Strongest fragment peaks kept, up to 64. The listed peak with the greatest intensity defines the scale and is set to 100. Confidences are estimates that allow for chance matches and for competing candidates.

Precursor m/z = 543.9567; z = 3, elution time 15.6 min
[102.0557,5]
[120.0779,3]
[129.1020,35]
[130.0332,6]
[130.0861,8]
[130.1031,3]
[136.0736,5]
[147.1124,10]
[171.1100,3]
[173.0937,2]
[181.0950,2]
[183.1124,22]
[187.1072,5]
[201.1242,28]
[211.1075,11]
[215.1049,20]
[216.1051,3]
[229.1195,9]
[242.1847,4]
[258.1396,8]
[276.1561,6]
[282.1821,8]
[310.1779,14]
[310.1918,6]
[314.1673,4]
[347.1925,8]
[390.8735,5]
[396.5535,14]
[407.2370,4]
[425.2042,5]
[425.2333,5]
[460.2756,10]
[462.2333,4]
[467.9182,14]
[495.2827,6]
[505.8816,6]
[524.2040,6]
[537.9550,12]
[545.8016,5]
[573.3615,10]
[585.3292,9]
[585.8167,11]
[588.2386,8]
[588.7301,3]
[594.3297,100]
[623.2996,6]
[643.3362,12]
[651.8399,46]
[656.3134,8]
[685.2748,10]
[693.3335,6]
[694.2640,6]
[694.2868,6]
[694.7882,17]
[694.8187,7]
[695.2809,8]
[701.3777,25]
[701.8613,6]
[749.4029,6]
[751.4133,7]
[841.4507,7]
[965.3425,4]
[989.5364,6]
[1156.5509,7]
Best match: EVVDPTK[+14.0157]C[+57.0215]NLLAEK (prob. 85%)
Molecular formula: C70H120N18O24S
Calculated mass: 1628.8444 Da
Error: +2.4 ppm
Matched intensity: 65%
Bonds covered: 10 of 13
Protein: Alpha-2-HS-glycoprotein (AHSG, P12763)
Protein positions: 212-225
Taxon: Bos taurus
Order not fixed by the main ion series: E1-V2, K7-N9
Peak identities: {"147.11": "y1 +K", "276.16": "y2 +E", "347.19": "y3 +A", "460.28": "y4 +L", "573.36": "y5 +L", "989.54": "y8 +K[+14.0157]C[+57.0215]N", "495.28": "y8 2+", "545.80": "y9 2+ +T", "594.33": "y10 2+ +P", "651.84": "y11 2+ +D", "701.38": "y12 2+ +V", "467.92": "y12 3+", "229.12": "b2 +EV", "129.10": "y1-H2O", "130.09": "y1-NH3", "585.33": "y10-H2O 2+", "585.82": "y10-NH3 2+", "643.34": "y11-NH3 2+", "211.11": "b2-H2O", "310.18": "b3-H2O", "425.20": "b4-H2O", "623.30": "b6-H2O", "102.06": "a1", "201.12": "a2", "537.96": "prec-H2O 3+", "187.11": "internal VD-CO", "215.10": "internal VD"}

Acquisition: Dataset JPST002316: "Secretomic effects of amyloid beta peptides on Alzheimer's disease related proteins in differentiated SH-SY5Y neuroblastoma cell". The sample under study is from Homo sapiens. Conditions of this sample: strain: SH-SY5Y; material: culture medium (secretome); differentiation: retinoic acid and BDNF; dose: 100 µg/mL; medium: DMEM with 10% FBS; method: nanoLC ZenoTOF 7600 DDA. Enzyme: trypsin. The fragments were produced by HCD.